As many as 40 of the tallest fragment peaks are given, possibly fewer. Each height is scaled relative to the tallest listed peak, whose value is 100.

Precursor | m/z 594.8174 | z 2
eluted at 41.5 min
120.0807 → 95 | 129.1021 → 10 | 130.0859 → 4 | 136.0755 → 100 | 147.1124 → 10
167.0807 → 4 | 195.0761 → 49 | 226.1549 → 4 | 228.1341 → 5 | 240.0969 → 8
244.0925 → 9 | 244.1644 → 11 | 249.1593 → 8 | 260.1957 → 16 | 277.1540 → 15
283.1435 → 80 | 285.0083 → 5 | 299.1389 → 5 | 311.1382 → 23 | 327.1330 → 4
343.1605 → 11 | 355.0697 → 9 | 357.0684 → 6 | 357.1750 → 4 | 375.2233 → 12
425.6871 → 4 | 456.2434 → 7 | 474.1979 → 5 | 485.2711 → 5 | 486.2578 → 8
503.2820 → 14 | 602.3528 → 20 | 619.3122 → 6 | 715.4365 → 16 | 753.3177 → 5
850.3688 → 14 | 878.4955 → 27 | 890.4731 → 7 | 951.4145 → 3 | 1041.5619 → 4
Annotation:
m/z 147.1124: y1
m/z 260.1957: y2
m/z 375.2233: y3
m/z 503.2820: y4
m/z 602.3528: y5
m/z 715.4365: y6
m/z 878.4955: y7
m/z 1041.5619: y8
m/z 311.1382: b2
m/z 474.1979: b3
m/z 129.1021: y1-H2O
m/z 130.0859: y1-NH3
m/z 485.2711: y4-H2O
m/z 486.2578: y4-NH3
m/z 283.1435: a2
m/z 228.1341: int. VQ
m/z 244.0925: int. QD
m/z 249.1593: int. YL-CO
m/z 277.1540: int. YL
m/z 299.1389: int. YY-CO
m/z 327.1330: int. YY
m/z 343.1605: int. VQD
m/z 357.1750: int. QDL
m/z 456.2434: int. LVQD
m/z 120.0807: imm(F)
m/z 136.0755: imm(Y)
Rank 1: FYYLVQDLK
Conf.: near certain
Alternative assignments: none in contention
PTMs: none
Chemical formula: C59H85N11O15
Calculated mass: 1187.6227 Da
Precursor mass error: -2.0 ppm
Measured neutral mass: 1187.620 Da

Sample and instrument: organism=Homo sapiens. Conditions of this sample: run type: fraction series; strain: HCCLM3; material: cells; health: hepatocellular carcinoma; method: Q Exactive, data-dependent LC-MS/MS. Fragmentation by HCD.